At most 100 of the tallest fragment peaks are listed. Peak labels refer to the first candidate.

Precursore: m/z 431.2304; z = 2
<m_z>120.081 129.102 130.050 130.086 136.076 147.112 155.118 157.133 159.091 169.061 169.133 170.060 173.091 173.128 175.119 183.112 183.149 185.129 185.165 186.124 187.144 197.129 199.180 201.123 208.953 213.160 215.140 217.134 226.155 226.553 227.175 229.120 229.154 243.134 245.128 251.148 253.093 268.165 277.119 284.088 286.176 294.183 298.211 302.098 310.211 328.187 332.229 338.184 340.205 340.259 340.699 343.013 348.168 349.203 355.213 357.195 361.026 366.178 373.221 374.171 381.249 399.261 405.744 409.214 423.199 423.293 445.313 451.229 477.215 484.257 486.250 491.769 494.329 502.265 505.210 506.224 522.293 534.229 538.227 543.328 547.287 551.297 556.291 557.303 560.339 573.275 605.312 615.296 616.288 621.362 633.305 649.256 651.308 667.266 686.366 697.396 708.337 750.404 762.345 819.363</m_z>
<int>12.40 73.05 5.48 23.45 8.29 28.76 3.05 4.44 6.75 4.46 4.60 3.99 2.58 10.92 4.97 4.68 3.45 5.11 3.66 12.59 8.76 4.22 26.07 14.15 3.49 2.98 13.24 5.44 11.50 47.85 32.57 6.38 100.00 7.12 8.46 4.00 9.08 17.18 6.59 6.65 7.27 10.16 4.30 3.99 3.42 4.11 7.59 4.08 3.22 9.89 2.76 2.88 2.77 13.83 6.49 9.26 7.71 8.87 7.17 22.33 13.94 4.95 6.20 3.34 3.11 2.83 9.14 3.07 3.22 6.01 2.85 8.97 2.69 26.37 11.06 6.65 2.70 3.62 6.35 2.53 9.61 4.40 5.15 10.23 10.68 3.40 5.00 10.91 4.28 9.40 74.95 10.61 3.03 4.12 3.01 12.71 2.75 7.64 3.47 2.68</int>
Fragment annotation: 229.154 y2, 226.155 b2, 373.221 b3, 502.265 b4, 633.305 b5, 355.213 b3-H2O, 484.257 b4-H2O, 615.296 b5-H2O, 605.312 a5, 374.171 PFE internal, 505.210 PFEM internal, 120.081 immonium F
Interpretation: KPFEMPL (confidence 0.75)

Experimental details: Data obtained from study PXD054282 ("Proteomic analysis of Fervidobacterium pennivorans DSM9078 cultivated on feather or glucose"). The sample derives from Fervidobacterium pennivorans DSM 9078. The sample: strain: DSM 9078; genome: CP003260. For digestion, trypsin was used. Spectra were acquired on Orbitrap Exploris 480.